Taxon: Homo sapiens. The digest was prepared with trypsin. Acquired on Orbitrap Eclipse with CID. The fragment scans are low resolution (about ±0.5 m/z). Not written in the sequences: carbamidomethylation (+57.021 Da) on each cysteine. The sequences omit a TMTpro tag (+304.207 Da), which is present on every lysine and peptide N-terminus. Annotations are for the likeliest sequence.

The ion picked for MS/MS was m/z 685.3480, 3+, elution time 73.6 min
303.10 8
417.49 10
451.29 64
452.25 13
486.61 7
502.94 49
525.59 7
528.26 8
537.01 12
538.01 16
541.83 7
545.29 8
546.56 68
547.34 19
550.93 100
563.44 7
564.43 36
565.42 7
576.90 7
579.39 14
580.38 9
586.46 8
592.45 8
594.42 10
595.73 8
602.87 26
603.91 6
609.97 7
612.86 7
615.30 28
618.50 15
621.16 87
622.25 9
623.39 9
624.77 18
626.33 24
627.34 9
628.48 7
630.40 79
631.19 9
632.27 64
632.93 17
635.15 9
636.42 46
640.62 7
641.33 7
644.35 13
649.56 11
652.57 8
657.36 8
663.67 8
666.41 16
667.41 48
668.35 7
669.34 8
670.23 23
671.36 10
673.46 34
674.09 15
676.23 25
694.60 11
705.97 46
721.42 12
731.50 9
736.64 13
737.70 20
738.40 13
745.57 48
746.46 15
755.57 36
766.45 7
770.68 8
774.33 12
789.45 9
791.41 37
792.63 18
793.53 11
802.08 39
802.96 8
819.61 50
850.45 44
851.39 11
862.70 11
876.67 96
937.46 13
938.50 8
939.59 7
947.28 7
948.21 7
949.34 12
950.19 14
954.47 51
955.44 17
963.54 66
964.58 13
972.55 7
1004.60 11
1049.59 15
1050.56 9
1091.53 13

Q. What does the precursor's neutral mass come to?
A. Applying (m/z − 1.00728) × 3 yields 2053.022 Da.

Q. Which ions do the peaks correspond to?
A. y2 = 303.10, y4 = 545.29, y5 = 644.35, y6 = 791.41, y7 = 954.47, y8 = 1091.53, y8^2 = 546.56, y9^2 = 602.87, y10^2 = 667.41, b3 = 592.45, b4 = 721.42, b5 = 850.45, b6 = 963.54, b7^2 = 550.93, b8^2 = 632.27, b9^2 = 705.97, b10^2 = 755.57, b11^2 = 819.61, b12^2 = 876.67, b13^3 = 630.40, y4-NH3 = 528.26, y5-H2O = 626.33, y6-NH3 = 774.33, b7-H2O^2 = 541.83, a3 = 564.43, y5-H2O+i = 627.34, b5+i = 851.39, y7+i = 955.44, b6+i = 964.58

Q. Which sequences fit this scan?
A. VTSEELHYFVQNHF
Assignment confidence: 99%

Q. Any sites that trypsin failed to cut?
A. No.

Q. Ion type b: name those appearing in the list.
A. b3, b4, b5, b6, b7, b8, b9, b10, b11, b12 and b13.